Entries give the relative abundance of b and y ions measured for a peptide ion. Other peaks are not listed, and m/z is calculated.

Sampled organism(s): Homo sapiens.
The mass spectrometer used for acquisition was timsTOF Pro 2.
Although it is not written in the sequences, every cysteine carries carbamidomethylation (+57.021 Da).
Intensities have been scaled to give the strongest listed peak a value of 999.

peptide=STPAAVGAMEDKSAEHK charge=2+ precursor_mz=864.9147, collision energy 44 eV
284.172 373 y2
571.283 134 y5
655.341 939 b8
699.378 835 y6
1202.547 611 y11
1301.615 999 y12

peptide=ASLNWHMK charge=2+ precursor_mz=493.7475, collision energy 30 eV
272.160 686 b3
386.203 987 b4
415.212 999 y3
572.283 265 b5
601.292 782 y4
709.342 541 b6
715.334 445 y5
828.419 505 y6
915.451 795 y7

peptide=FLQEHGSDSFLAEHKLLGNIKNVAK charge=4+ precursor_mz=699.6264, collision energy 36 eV
336.724 390 y6 2+
389.218 581 b3
422.256 588 y8 2+
431.261 503 y4
478.798 595 y9 2+
501.220 468 b9 2+
518.261 198 b4
559.356 383 y5
599.388 638 y11 2+
631.296 694 b11 2+
655.320 482 b5
666.815 907 b12 2+
667.917 999 y12 2+
672.440 701 y6
712.341 248 b6
732.438 539 y13 2+
767.957 921 y14 2+
786.483 460 y7
799.373 142 b7
799.865 390 b14 2+
824.499 595 y15 2+
843.505 645 y8
914.400 567 b8
956.589 227 y9
999.063 581 y18 2+
1001.432 453 b9
1062.529 340 b19 2+
1069.673 772 y10
1071.089 531 y20 2+
1119.071 361 b20 2+
1148.501 418 b10
1197.768 446 y11
1261.585 411 b11
1461.664 255 b13